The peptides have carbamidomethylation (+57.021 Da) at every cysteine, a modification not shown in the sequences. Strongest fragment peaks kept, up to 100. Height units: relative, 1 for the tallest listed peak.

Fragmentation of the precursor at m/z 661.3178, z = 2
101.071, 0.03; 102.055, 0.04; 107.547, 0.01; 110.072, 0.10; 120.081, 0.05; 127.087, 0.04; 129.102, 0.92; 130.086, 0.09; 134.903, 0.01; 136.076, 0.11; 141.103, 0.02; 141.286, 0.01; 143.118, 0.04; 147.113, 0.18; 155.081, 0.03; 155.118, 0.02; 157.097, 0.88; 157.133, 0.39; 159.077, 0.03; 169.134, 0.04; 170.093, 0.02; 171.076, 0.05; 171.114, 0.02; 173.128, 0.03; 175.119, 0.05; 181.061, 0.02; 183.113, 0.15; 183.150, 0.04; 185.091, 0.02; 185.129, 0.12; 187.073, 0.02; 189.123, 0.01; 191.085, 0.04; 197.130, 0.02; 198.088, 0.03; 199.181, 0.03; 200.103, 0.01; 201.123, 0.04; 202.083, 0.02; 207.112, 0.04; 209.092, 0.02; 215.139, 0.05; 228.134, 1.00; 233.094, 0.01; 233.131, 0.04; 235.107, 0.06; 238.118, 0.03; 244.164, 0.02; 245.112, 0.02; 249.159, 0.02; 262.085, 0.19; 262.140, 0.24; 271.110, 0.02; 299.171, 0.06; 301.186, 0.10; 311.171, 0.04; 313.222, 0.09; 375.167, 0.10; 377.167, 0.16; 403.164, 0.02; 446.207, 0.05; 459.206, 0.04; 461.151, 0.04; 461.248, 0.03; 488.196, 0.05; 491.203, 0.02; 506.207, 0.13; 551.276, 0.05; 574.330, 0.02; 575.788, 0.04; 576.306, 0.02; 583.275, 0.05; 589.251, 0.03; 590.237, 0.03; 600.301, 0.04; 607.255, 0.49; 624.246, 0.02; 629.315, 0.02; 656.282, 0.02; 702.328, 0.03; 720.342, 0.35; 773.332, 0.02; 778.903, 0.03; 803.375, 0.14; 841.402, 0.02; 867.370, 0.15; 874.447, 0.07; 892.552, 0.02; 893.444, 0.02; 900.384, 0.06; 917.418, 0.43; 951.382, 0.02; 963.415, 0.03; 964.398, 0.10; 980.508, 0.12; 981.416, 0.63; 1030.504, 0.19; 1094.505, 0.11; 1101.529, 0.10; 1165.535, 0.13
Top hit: GVAINM(+15.99)ITEDDK (99%)
Modifications: oxidation on M6 | Calculated mass: 1320.6231 Da | Precursor mass error: -1.6 ppm | Matched intensity: 77% | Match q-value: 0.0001 | Organism: Danio rerio
Assigned peaks: 102.055 [E immonium] | 129.102 [a2] | 130.086 [y1-NH3] | 143.118 [int(VA-CO)] | 147.113 [y1] | 157.097 [b2] | 157.133 [int(AI-CO)] | 171.114 [int(VA)] | 185.129 [int(AI)] | 197.130 [int(IT-H2O)] | 215.139 [int(IT)] | 228.134 [b3] | 245.112 [y2-NH3] | 262.085 [int(NM(+15.99))] | 262.140 [y2] | 299.171 [int(AIN)] | 375.167 [int(INM(+15.99))] | 377.167 [y3] | 446.207 [int(AINM(+15.99))] | 459.206 [int(ITED)] | 461.151 [int(TEDD)] | 488.196 [y4-H2O] | 506.207 [y4] | 551.276 [y10-CH4SO++] | 583.275 [y10++] | 589.251 [y5-H2O] | 590.237 [y5-NH3] | 607.255 [y5] | 629.315 [prec-CH4SO++] | 702.328 [y6-H2O] | 720.342 [y6] | 803.375 [y7-CH4SO] | 867.370 [y7] | 917.418 [y8-CH4SO] | 963.415 [y8-H2O] | 964.398 [y8-NH3] | 981.416 [y8] | 1030.504 [y9-CH4SO] | 1094.505 [y9] | 1165.535 [y10]

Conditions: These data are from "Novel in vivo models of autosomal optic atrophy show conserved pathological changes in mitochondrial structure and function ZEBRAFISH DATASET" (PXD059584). This one is from Danio rerio. The sample: material: larval heads. Protein cleavage by trypsin. MS/MS acquired on Q Exactive. Fragment peaks have been charge-reduced to 1+ wherever their charge could be determined.